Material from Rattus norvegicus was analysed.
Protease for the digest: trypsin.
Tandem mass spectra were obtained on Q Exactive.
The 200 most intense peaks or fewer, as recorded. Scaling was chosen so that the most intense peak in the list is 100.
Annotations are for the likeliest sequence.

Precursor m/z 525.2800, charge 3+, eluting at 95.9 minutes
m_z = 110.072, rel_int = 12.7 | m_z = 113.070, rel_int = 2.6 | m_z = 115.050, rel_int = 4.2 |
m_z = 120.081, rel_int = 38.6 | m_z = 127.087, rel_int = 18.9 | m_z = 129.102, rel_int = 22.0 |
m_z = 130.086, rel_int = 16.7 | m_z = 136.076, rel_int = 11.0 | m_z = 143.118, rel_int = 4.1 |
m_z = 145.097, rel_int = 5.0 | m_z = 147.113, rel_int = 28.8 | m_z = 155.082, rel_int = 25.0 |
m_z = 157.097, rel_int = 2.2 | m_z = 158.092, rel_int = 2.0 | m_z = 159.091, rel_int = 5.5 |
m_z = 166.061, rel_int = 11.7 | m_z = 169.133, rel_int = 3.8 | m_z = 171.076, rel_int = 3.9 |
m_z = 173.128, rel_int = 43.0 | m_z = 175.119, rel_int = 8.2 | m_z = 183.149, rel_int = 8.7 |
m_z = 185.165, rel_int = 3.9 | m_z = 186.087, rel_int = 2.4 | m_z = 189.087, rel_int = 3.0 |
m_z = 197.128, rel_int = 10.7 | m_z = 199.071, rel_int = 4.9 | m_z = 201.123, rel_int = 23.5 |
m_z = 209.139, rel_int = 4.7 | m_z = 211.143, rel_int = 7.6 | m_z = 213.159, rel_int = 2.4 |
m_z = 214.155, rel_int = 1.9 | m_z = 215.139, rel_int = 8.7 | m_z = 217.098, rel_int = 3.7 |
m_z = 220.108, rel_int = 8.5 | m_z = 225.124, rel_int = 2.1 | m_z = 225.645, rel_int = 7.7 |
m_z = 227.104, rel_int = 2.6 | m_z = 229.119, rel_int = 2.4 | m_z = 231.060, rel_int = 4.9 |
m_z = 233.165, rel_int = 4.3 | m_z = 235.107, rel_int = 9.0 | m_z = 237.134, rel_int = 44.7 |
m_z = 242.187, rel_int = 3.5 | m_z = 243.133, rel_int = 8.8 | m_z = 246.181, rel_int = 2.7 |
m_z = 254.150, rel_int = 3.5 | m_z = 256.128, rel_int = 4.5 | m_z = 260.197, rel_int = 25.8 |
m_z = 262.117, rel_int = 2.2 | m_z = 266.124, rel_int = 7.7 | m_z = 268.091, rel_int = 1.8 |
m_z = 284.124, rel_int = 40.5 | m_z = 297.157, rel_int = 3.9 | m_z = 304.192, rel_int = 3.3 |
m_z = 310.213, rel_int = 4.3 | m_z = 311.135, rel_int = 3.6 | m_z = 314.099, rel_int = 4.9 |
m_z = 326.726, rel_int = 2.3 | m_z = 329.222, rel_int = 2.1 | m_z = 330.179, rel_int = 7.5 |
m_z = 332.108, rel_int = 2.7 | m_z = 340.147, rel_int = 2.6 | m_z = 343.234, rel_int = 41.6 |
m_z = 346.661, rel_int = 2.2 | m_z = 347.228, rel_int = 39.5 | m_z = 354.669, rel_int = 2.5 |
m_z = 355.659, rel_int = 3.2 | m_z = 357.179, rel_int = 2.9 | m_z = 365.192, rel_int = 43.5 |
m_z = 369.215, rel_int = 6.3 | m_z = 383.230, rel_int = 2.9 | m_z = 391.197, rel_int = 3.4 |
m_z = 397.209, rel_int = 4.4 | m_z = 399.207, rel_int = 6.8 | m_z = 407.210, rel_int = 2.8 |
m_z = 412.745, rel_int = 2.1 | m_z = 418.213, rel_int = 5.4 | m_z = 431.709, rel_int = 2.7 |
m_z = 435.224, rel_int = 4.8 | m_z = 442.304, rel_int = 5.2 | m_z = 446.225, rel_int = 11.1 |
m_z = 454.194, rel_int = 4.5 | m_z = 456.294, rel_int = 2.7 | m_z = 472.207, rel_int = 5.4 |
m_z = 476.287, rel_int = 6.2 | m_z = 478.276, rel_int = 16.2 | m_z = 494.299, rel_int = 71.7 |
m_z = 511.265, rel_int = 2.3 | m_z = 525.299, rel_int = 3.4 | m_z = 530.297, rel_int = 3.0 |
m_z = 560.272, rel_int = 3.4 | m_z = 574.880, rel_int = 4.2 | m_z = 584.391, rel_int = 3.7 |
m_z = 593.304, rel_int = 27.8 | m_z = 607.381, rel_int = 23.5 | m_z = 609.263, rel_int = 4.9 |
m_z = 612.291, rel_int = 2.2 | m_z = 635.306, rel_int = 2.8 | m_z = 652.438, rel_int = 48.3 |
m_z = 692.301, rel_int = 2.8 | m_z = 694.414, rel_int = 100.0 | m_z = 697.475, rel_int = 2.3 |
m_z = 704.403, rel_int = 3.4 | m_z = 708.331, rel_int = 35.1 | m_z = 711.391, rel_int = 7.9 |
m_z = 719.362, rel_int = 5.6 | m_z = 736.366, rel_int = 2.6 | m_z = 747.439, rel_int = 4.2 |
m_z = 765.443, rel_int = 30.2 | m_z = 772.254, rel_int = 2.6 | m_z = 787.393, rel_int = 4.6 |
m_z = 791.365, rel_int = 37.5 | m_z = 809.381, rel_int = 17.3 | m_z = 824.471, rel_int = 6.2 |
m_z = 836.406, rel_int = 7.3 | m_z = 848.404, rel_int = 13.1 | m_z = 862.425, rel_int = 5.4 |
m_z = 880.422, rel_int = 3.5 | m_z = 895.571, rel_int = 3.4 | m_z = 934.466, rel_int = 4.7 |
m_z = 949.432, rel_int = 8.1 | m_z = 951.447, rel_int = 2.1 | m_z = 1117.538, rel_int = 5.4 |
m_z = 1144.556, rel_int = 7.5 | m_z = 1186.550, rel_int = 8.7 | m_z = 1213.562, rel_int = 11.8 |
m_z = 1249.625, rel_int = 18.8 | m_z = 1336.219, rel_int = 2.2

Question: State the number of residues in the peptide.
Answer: 14 amino acid residues.

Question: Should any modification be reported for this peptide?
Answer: No, there is none to report.

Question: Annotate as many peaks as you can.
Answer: 147.11 = y1, 260.20 = y2, 347.23 = y3, 494.30 = y4, 607.38 = y5, 304.19 = y5++, 694.41 = y6, 765.44 = y7, 383.23 = y7++, 237.13 = b2, 365.19 = b3, 478.28 = b4, 593.30 = b5, 297.16 = b5++, 708.33 = b6, 354.67 = b6++, 809.38 = b7, 880.42 = b8, 129.10 = y1-H2O, 130.09 = y1-NH3, 242.19 = y2-H2O, 329.22 = y3-H2O, 476.29 = y4-H2O, 747.44 = y7-H2O, 791.37 = b7-H2O, 431.71 = b8-H2O++, 949.43 = b9-H2O, 209.14 = a2, 173.13 = int. SI-CO, 201.12 = int. SI, 217.10 = int. FS-H2O, 229.12 = int. LD, 231.06 = int. DD, 235.11 = int. FS, 266.12 = int. HQ, 314.10 = int. DDT-H2O, 332.11 = int. DDT, 357.18 = int. QLD, 435.22 = int. SIFS, 472.21 = int. QLDD, 110.07 = imm(H), 120.08 = imm(F)

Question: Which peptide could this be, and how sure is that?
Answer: VHQLDDTASIFSLK
Assignment confidence: 99%
Probably mixed in: GPELPLVPVK (2+, m/z 524.82): 155.08 = b2, 246.18 = y2, 284.12 = b3, 343.23 = y3, 397.21 = b4, 442.30 = y4, 652.44 = y6